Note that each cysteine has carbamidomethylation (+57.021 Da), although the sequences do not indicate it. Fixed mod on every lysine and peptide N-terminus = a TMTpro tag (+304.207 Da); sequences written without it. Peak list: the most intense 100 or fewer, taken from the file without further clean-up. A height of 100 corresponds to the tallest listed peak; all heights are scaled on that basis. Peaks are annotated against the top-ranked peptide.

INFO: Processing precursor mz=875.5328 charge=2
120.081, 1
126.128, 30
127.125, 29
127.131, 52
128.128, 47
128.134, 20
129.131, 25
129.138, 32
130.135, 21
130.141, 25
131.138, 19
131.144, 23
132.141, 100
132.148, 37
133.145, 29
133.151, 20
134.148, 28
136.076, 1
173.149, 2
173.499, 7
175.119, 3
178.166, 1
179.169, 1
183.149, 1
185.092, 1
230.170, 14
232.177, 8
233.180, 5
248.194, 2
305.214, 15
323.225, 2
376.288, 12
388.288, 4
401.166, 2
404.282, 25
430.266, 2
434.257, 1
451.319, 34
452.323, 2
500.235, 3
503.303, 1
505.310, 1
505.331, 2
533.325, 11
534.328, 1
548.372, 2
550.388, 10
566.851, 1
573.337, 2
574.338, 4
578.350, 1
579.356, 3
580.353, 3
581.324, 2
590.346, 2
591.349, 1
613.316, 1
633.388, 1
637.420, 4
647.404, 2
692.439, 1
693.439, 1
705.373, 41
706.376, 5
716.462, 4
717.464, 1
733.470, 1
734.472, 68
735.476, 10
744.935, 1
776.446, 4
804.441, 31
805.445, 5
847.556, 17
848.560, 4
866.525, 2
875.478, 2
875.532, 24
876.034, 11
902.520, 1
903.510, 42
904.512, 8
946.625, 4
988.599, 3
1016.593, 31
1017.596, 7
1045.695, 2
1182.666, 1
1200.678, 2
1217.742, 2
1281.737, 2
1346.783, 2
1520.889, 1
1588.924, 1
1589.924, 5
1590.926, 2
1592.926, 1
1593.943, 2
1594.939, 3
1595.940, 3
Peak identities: tag reporter 132.141; y_4 734.472; tag reporter 127.131; tag reporter 128.128; b_6 903.510; b_4 705.373; tag reporter 132.148; y_1 451.319; tag reporter 129.138; b_7 1016.593; b_5 804.441; tag reporter 126.128; tag reporter 133.145; tag reporter 127.125; tag reporter 134.148; tag reporter 129.131; tag reporter 130.141; b_1 404.282; precursor(2+) 875.532; tag reporter 131.144; tag reporter 130.135; tag reporter 128.134; tag reporter 133.151; tag reporter 131.138; y_5 847.556; whole tag 305.214; a_1 376.288; b_2 533.325; precursor(2+)+i 876.034; y_4+i 735.476; y_2 550.388; b_6+i 904.512; b_7+i 1017.596; b_5+i 805.445; b_4+i 706.376; y_3 637.420; y_6 946.625; y_5+i 848.560; a_5 776.446; y_4-18 716.462; a_7 988.599; y_7 1045.695; y_1+i 452.323; b_3 590.346; y_10 1346.783; int(EGDV) 401.166; b_9 1200.678; a_2 505.331; y_9 1217.742; b_10-18 1281.737; precursor-18(2+) 866.525; b_2+i 534.328; b_3+i 591.349; b_9-18 1182.666; int(PS) 185.092; y_4-18+i 717.464
ID: VEGDVVLPSVK
Chance of being right: 0.99
Modified residues: only the fixed ones
Chemical formula: C67[13C]14H138N14[15N]4O23
Precursor mass error: -1.3 ppm
Intensity explained: 90%
Precursor neutral mass: 1749.051 Da
Order not shown by the fragments: none

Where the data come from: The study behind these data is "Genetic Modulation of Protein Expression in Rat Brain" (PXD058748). Origin (species): Rattus norvegicus. Digestion of the proteins employed trypsin. For these measurements the instrument was Orbitrap Fusion and fragmentation was done by HCD.